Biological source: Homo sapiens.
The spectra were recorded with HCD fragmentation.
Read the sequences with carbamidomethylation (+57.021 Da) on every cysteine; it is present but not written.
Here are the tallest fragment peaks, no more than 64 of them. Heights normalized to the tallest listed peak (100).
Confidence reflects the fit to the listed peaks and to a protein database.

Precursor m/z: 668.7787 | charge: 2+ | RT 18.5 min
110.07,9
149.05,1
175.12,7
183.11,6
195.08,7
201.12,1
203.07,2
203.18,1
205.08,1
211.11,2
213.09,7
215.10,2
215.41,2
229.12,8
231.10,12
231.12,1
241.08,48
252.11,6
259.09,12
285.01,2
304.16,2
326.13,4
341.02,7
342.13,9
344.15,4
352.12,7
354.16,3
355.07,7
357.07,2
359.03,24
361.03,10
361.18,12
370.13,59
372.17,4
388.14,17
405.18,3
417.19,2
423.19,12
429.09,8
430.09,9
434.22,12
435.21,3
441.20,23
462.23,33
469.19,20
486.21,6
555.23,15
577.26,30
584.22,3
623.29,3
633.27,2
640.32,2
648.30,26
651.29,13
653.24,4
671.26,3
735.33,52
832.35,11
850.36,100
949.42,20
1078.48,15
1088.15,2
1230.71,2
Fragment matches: 850.36 [y8], 370.13 [b3-H2O], 735.33 [y7], 241.08 [b2-H2O], 462.23 [y4], 577.26 [y5], 648.30 [y6], 949.42 [y9], 469.19 [b4-H2O], 388.14 [b3], 1078.48 [y10], 231.10 [a2], 361.18 [y3], 259.09 [b2], 832.35 [y8-H2O], 229.12 [EV internal], 175.12 [y1], 344.15 [EVD internal], 326.13 [EVD-H2O internal], 584.22 [b5-H2O], 215.10 [VD internal], 203.07 [DS internal], 304.16 [y2], 211.11 [EV-H2O internal], 201.12 [EV-CO internal]
Peptide matches:
1. EEEVDSADTGER: near certain
Modifications: none
Chemical formula: C51H81N15O27
Monoisotopic mass: 1335.5426 Da
Error: +0.2 ppm
Share of listed intensity explained: 67%
Bond coverage: 10 of 11